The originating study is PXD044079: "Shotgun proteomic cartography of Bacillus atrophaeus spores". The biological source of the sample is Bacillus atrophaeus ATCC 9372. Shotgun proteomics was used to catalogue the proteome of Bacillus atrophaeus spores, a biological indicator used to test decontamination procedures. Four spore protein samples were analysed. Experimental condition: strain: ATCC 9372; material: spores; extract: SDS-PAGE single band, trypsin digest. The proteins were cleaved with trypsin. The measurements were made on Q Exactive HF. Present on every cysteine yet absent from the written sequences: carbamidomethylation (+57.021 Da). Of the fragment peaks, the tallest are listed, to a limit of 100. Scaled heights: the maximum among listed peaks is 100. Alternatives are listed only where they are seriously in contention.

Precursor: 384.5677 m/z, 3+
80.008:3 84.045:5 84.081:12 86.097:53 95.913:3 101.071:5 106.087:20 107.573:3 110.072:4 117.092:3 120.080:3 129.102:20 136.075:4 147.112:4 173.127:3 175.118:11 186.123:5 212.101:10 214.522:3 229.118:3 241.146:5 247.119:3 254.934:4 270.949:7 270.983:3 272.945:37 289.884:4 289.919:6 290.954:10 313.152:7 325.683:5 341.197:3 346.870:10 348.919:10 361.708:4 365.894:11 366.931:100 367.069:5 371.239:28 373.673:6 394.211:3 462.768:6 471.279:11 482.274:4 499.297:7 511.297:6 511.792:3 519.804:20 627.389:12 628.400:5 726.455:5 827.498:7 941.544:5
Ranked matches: {"LPNTVKQPVR": 0.99}
Mods: none
Calculated mass: 1150.6822 Da
Matched intensity: 40%
Bonds covered: 8 of 9
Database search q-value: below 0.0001
Protein match: Riboflavin biosynthesis protein RibD (BATR1942_09520, A0ABN3ZES1)
Residues: 207-216
Protein's organism: Bacillus atrophaeus
Residues the ladder does not order: P8-V9
Labelled peaks: 86.097 = imm(L/I); 371.239 = y3; 519.804 = y9++; 627.389 = y5; 84.081 = imm(K-NH3); 175.118 = y1; 471.279 = y8++; 346.870 = y9+++; 499.297 = y4; 827.498 = y7; 313.152 = int. PNT; 511.297 = y9-NH3++; 462.768 = y8-NH3++; 726.455 = y6; 941.544 = y8; 101.071 = imm(Q); 186.123 = y3++; 84.045 = imm(Q-NH3); 482.274 = y4-NH3